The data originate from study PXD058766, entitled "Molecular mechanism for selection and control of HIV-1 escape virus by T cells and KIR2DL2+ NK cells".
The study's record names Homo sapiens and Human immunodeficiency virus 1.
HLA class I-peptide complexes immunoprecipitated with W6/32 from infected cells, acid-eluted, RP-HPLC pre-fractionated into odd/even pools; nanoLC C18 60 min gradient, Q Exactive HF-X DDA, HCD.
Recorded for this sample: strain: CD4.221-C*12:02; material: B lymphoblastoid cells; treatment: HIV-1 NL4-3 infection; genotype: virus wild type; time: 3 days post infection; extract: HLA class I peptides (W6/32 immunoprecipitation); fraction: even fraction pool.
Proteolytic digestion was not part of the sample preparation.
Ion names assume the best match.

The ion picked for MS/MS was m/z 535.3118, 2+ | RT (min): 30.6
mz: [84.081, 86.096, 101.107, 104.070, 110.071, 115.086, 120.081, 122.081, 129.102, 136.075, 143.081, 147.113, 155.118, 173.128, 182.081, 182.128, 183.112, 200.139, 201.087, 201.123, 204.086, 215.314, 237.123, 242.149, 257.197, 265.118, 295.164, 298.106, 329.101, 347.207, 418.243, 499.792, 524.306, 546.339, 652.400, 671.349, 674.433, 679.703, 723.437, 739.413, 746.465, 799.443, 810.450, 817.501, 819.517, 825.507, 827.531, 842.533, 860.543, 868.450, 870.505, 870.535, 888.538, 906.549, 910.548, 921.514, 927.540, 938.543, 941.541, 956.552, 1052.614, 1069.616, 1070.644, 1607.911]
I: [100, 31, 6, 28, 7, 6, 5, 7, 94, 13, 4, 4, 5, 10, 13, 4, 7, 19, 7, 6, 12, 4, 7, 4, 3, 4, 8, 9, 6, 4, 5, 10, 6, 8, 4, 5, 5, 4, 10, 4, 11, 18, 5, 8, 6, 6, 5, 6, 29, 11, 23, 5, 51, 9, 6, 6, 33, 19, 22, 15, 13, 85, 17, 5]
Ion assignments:
y1: 182.081
y5: 671.349
y6: 799.443
y7: 927.540
y8++: 499.792
b2: 143.081
b4++: 200.139
b8: 888.538
b8-H2O: 870.535
a2: 115.086
a8: 860.543
p: 1069.616
imm(K-NH3): 84.081
imm(K): 101.107
imm(F): 120.081
imm(Y): 136.075
Proposed peptide: AAKKRFSVY
Reliability: very strong, 99%
Mods: none; Calculated monoisotopic mass: 1068.6080 Da; Mass error: +1.0 ppm; Share of listed intensity explained: 44%; Bonds covered: 5 of 8; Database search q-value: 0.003; Source protein: Translation initiation factor eIF2B subunit alpha (EIF2B1, Q14232); Location: 143-151; Protein's organism: Homo sapiens; Residues whose order the peaks leave open: R5-V8